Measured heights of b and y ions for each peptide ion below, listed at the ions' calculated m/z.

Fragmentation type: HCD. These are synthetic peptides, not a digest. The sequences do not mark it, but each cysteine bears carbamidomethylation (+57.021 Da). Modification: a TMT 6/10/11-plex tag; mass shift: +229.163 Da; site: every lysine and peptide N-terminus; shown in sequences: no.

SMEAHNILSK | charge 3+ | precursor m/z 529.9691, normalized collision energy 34
899.4243 [1] (b6+)
803.5188 [12] (y5+)
785.3813 [5] (b5+)
689.4759 [16] (y4+)
648.3224 [42] (b4+)
577.2853 [19] (b3+)
576.3918 [54] (y3+)
563.2999 [2] (b8++)
506.7578 [17] (b7++)
470.7925 [3] (y6++)
463.3078 [52] (y2+)
450.2158 [100] (b6++)
448.2427 [3] (b2+)
393.1943 [52] (b5++)
376.2757 [14] (y1+)

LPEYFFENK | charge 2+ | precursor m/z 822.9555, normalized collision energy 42
1302.6567 [15] (y8+)
1205.6040 [3] (y7+)
1155.5924 [1] (b7+)
1076.5614 [8] (y6+)
1026.5498 [3] (b6+)
913.4981 [14] (y5+)
879.4814 [6] (b5+)
766.4297 [28] (y4+)
732.4130 [13] (b4+)
619.3613 [26] (y3+)
569.3496 [23] (b3+)
490.3187 [44] (y2+)
440.3070 [5] (b2+)
376.2757 [38] (y1+)
343.2543 [100] (b1+)

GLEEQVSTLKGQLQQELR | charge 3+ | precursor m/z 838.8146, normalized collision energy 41
1629.9485 [6] (y12+)
1542.9165 [3] (y11+)
1441.8688 [4] (y10+)
1328.7848 [11] (y9+)
1186.6517 [6] (b9+)
1170.6624 [12] (b17++)
1114.6260 [5] (y17++)
1114.1204 [3] (b16++)
1073.5676 [10] (b8+)
1049.5990 [5] (b15++)
993.5627 [5] (y15++)
985.5698 [9] (b14++)
972.5200 [29] (b7+)
971.5269 [54] (y8+)
929.0414 [6] (y14++)
921.5405 [13] (b13++)
914.5054 [8] (y7+)
885.4879 [32] (b6+)
865.0121 [28] (y13++)
815.4779 [11] (y12++)
800.9692 [12] (b11++)
786.4195 [100] (b5+)
772.4584 [24] (b10++)
771.9619 [10] (y11++)
721.4380 [5] (y10++)
673.3628 [15] (y5+)
664.8960 [12] (y9++)
658.3609 [66] (b4+)
545.3042 [16] (y4+)
529.3184 [74] (b3+)
417.2456 [10] (y3+)
400.2757 [45] (b2+)
288.2030 [80] (y2+)
287.1917 [45] (b1+)
175.1190 [80] (y1+)

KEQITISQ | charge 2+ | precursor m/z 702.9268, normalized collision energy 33
1258.7771 [4] (b7+)
1171.7451 [7] (b6+)
1058.6610 [10] (b5+)
957.6133 [9] (b4+)
844.5293 [5] (b3+)
716.4707 [2] (b2+)
629.8922 [59] (b7++)
587.4281 [3] (b1+)
586.3762 [80] (b6++)
529.8342 [100] (b5++)
479.3103 [28] (b4++)
448.2402 [2] (y4+)
347.1925 [3] (y3+)
234.1084 [24] (y2+)
147.0764 [10] (y1+)

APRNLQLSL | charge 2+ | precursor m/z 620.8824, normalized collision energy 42
1022.6309 [1] (b7+)
940.5574 [20] (y8+)
909.5468 [13] (b6+)
781.4882 [9] (b5+)
668.4041 [4] (b4+)
555.3351 [16] (b8++)
554.3612 [5] (b3+)
511.8191 [20] (b7++)
460.2766 [1] (y4+)
455.2770 [100] (b6++)
398.2601 [4] (b2+)
391.2477 [20] (b5++)
334.7057 [35] (b4++)
332.2180 [2] (y3+)
301.2073 [68] (b1+)
219.1339 [52] (y2+)
132.1019 [23] (y1+)